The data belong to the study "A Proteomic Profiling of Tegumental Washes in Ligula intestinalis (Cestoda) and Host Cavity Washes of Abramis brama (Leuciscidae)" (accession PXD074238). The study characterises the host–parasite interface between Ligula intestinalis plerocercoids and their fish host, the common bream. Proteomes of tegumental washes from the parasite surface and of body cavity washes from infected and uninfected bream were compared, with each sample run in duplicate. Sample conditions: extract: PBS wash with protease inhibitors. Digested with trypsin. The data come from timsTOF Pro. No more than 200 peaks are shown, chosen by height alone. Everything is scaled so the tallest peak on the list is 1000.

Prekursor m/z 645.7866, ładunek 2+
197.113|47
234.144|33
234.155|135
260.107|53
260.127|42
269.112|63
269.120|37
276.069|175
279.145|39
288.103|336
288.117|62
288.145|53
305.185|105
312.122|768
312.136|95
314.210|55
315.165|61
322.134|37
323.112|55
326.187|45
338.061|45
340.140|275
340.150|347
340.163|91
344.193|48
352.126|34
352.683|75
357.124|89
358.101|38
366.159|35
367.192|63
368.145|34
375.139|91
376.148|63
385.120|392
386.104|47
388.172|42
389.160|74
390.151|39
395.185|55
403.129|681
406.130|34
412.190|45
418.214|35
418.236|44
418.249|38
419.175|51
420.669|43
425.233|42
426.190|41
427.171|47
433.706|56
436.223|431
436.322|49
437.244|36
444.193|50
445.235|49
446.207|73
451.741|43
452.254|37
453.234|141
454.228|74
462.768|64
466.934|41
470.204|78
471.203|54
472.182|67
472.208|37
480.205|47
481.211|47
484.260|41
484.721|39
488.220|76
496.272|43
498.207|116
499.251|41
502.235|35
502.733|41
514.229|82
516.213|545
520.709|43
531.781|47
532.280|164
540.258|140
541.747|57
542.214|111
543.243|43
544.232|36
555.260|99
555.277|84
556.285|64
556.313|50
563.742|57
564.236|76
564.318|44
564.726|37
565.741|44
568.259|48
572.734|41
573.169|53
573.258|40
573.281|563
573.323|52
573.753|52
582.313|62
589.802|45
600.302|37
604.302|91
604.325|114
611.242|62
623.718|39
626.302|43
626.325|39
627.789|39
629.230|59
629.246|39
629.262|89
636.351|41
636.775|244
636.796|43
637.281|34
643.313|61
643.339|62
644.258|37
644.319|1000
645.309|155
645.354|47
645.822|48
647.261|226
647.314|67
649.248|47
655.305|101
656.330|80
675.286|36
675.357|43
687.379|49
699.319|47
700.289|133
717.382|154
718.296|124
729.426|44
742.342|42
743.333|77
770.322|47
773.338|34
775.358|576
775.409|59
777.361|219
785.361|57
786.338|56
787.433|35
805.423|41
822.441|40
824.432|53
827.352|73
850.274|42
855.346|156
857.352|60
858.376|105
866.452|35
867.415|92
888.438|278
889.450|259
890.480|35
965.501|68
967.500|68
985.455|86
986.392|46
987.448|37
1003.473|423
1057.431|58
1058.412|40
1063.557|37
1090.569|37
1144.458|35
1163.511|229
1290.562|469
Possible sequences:
- [Formyl]-VC[Carbamidomethyl]DLMAHMASK: more likely than not
What each peak is:
* 234.144 = y_2
* 260.107 = a_2
* 288.103 = b_2
* 305.185 = y_3
* 375.139 = a_3
* 385.120 = b_3-H2O
* 403.129 = b_3
* 418.214 = y_4-H2O
* 419.175 = b_7-H2O++
* 436.223 = y_4
* 488.220 = a_4
* 498.207 = b_4-H2O
* 502.235 = y_9++
* 502.733 = y_9++ M+1
* 516.213 = b_4
* 555.277 = y_5-H2O
* 556.285 = y_5-H2O M+1
* 572.734 = b_10++
* 573.258 = y_10-H2O++
* 573.281 = y_5
* 573.753 = y_10-NH3++
* 626.302 = y_6-H2O
* 629.230 = b_5-H2O
* 636.775 = precursor-H2O++
* 637.281 = precursor-H2O++ M+1
* 700.289 = b_6-H2O
* 718.296 = b_6
* 775.358 = y_7
* 827.352 = a_7
* 855.346 = b_7
* 888.438 = y_8
* 985.455 = y_9-H2O
* 986.392 = b_8
* 1003.473 = y_9
* 1057.431 = b_9
* 1144.458 = b_10
* 1163.511 = y_10
* 1290.562 = precursor